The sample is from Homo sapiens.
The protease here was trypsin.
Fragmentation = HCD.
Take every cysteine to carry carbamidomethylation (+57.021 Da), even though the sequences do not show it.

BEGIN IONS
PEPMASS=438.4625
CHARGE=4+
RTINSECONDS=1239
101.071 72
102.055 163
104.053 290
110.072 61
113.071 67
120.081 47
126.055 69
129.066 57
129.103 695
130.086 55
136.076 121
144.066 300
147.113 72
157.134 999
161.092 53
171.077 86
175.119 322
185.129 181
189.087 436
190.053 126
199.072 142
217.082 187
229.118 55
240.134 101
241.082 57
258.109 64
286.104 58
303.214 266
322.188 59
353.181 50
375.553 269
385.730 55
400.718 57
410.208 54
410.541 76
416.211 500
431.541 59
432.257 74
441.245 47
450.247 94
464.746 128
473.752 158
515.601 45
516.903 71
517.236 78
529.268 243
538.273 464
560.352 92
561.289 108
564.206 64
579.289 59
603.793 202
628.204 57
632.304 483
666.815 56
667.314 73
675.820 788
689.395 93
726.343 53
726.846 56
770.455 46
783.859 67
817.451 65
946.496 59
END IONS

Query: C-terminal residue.
That is arginine (R).

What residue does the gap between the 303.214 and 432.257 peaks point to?
The spacing of 129.043 matches glutamate (E), whose residue mass is 129.043.

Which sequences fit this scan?
AIDTSGMEEQEKEKR (prob. 99%)

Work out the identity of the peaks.
101.071 immonium Q, 102.055 immonium E, 104.053 immonium M, 157.134 a2, 161.092 int TS-28, 171.077 int TS-18, 175.119 y1, 185.129 b2, 189.087 int TS, 199.072 int DT-18, 217.082 int DT, 229.118 int ID, 258.109 int EQ, 303.214 y2, 400.718 y6-17^2+, 432.257 y3, 464.746 y7-18^2+, 473.752 y7^2+, 529.268 y8-18^2+, 538.273 y8^2+, 560.352 y4, 603.793 y9^2+, 632.304 y10^2+, 666.815 y11-18^2+, 667.314 y11-17^2+, 675.820 y11^2+, 689.395 y5, 726.343 y12^2+, 726.846 y12^2+ 13C, 783.859 y13^2+, 817.451 y6, 946.496 y7

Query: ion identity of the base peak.
m/z 157.134 is labelled a2, which refers to the first 2 residues (AI), charge 1+, minus CO.

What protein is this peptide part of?
Protein EFR3 homolog A (EFR3A, Q14156), residues 734 to 748.